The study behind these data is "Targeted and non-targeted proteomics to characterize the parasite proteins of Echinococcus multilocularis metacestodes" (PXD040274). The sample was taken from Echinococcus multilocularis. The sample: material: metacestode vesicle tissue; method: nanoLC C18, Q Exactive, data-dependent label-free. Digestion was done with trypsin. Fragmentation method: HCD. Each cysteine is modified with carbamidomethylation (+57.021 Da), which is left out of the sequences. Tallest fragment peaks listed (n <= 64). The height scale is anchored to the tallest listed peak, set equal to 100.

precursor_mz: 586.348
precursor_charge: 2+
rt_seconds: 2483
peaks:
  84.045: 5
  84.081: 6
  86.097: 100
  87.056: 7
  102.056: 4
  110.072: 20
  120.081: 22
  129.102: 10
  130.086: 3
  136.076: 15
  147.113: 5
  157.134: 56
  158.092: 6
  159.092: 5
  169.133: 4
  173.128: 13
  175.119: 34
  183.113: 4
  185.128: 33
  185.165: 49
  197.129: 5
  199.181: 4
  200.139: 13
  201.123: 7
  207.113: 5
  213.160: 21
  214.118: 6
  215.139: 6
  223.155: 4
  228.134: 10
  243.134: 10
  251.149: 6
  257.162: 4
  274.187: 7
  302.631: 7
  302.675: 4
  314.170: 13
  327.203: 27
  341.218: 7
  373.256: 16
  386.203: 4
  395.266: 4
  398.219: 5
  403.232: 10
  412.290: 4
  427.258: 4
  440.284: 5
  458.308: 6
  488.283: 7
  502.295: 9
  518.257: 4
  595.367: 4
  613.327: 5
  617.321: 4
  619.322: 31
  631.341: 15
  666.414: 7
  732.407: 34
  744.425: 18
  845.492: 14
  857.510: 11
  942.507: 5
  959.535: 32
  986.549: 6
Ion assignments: 86.097 [immonium L/I]; 185.165 [a2]; 175.119 [y1]; 732.407 [y6]; 959.535 [y8]; 619.322 [y5]; 327.203 [b3]; 213.160 [b2]; 373.256 [y3]; 845.492 [y7]; 200.139 [NL-CO internal]; 314.170 [DVV internal]; 228.134 [NL internal]; 87.056 [immonium N]; 488.283 [y4]; 274.187 [y2]; 341.218 [NLI internal]; 158.092 [y1-NH3]; 214.118 [VN internal]; 942.507 [y8-NH3]; 440.284 [b4]; 412.290 [a4]; 257.162 [y2-NH3]
Best candidate: LVNLIMDVVR (0.99)
Modifications: none
Calculated mass: 1170.6795 Da
Backbone bonds with an ion: 8 of 9
Taxon: Echinococcus multilocularis